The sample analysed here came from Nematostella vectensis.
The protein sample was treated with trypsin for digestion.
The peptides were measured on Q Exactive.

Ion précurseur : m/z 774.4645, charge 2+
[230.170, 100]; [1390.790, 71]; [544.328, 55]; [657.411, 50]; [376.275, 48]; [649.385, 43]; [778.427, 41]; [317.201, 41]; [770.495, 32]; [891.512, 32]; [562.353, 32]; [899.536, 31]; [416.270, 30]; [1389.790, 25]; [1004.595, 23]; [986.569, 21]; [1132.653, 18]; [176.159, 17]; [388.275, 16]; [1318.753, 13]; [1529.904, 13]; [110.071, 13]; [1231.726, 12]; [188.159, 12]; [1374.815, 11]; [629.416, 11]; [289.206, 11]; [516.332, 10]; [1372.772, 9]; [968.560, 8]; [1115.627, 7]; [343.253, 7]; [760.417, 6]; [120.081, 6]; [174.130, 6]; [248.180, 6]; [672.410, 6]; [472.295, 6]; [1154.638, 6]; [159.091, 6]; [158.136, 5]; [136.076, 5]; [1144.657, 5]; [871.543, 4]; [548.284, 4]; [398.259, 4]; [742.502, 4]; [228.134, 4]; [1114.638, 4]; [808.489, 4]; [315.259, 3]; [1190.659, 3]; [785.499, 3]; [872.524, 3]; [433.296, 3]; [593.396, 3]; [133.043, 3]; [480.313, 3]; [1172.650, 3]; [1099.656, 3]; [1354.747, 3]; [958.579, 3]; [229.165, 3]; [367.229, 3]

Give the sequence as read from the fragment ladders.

Neutral precursor mass: 1546.914 Da, from m/z 774.4645 at charge 2+.

y ladder from the C-terminus, baseline water + proton = 19.018:
y1 376.275: +357.257 = K(+229.16)
y2 562.353: +186.078 = W
y3 649.385: +87.032 = S
y4 778.427: +129.042 = E
y5 891.512: +113.085 = L/I
y6 1004.595: +113.083 = L/I
y7 1132.653: +128.058 = Q
y8 1231.726: +99.073 = V
Between the last y ion and the whole peptide (MH+): 316.20 = S with the terminal +229.16

b ladder, starting at 1.007 for a proton, read from the N-terminus:
b1 317.201: +316.194 = S with the terminal +229.16
b2 416.270: +99.069 = V
b3 544.328: +128.058 = Q
b4 657.411: +113.083 = L/I
b5 770.495: +113.084 = L/I
b6 899.536: +129.041 = E
b7 986.569: +87.033 = S
b8 1172.650: +186.081 = W
What is left from the last b ion to MH+ less water: 357.26 = K(+229.16)

With a calculated mass of 1546.912 Da, [+229.1629]-SVQLIESWK[+229.1629] is the matched peptide. Note that the steps do not separate L from I.

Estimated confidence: confident
Annotation: y1 (376.275), y2 (562.353), y3 (649.385), y4 (778.427), y5 (891.512), y6 (1004.595), y7 (1132.653), y8 (1231.726), b1 (317.201), b2 (416.270), b3 (544.328), b4 (657.411), b5 (770.495), b6 (899.536), b7 (986.569), b8 (1172.650), y4-H2O (760.417), y7-H2O (1114.638), y7-NH3 (1115.627), b2-H2O (398.259), b7-H2O (968.560), b8-H2O (1154.638), a1 (289.206), a2 (388.275), a3 (516.332), a4 (629.416), a5 (742.502), a6 (871.543), a7 (958.579), a8 (1144.657), internal VQ (228.134), immonium W (159.091), tag ion (230.170)